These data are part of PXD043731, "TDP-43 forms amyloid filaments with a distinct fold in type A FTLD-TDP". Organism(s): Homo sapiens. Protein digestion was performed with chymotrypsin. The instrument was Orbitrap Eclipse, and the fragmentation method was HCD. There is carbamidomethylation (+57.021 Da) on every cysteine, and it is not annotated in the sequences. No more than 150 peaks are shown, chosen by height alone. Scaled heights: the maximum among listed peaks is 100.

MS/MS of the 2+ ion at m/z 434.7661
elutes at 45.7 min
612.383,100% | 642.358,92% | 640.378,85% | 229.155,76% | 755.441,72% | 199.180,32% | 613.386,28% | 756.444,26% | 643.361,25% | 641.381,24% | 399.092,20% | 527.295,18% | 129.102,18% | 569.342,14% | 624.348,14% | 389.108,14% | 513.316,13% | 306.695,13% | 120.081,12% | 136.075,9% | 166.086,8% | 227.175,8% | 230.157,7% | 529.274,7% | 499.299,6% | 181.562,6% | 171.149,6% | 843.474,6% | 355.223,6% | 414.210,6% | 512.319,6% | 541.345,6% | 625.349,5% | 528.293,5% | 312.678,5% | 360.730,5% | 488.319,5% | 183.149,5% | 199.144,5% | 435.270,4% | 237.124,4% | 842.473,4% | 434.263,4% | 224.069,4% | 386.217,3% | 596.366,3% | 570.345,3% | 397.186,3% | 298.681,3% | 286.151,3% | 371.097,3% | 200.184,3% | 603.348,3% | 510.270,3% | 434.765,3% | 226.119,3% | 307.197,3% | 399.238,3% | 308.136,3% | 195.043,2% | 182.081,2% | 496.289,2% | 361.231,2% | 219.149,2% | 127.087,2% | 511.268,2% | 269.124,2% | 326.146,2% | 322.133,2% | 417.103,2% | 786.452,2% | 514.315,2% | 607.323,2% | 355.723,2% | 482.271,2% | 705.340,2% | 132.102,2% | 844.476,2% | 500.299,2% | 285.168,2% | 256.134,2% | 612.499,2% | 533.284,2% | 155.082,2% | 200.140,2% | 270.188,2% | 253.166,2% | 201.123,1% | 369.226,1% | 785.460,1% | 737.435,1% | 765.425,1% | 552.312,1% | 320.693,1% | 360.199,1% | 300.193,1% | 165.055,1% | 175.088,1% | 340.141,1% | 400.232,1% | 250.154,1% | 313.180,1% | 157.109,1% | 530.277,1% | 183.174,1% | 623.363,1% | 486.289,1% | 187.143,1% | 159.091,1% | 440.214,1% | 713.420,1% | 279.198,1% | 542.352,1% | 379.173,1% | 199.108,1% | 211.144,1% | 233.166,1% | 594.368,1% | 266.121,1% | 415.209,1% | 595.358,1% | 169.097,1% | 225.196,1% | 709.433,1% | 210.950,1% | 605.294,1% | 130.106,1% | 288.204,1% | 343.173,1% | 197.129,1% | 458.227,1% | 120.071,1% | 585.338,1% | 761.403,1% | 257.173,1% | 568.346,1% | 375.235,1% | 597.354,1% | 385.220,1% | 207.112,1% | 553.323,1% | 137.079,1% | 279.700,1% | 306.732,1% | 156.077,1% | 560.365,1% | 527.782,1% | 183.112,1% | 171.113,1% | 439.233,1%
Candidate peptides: {"LLERGAPL": "99%"}
Calculated mass: 867.5178 Da
Precursor error: -0.2 ppm
Share of listed intensity explained: 68%
Bonds covered: 7 of 7
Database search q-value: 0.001
Source protein: Ankyrin-2 (ANK2, Q01484)
Residues: 318-325
Organism: Homo sapiens
Explained peaks: y1 at 132.102 | y2 at 229.155 | y3 at 300.193 | y5 at 513.316 | y6 at 642.358 | y7 at 755.441 | b2 at 227.175 | b4 at 512.319 | b5 at 569.342 | b6 at 640.378 | b6^2 at 320.693 | b7 at 737.435 | y2-H2O at 211.144 | y5-NH3 at 496.289 | y6-H2O at 624.348 | y6-H2O^2 at 312.678 | b5-NH3 at 552.312 | a2 at 199.180 | a5 at 541.345 | a6 at 612.383 | a7 at 709.433 | prec^2 at 434.765 | int. AP at 169.097 | int. GAP at 226.119 | int. RGA at 285.168 | int. ER at 286.151 | int. ERG at 343.173 | int. LER at 399.238 | int. ERGA at 414.210 | a2 iso1 at 200.184 | y2 iso1 at 230.157 | y6-H2O^2 iso1 at 313.180 | y5 iso1 at 514.315 | a5 iso1 at 542.352 | b5 iso1 at 570.345 | a6 iso1 at 613.386 | y6-H2O iso1 at 625.349 | b6 iso1 at 641.381 | y6 iso1 at 643.361 | y7 iso1 at 756.444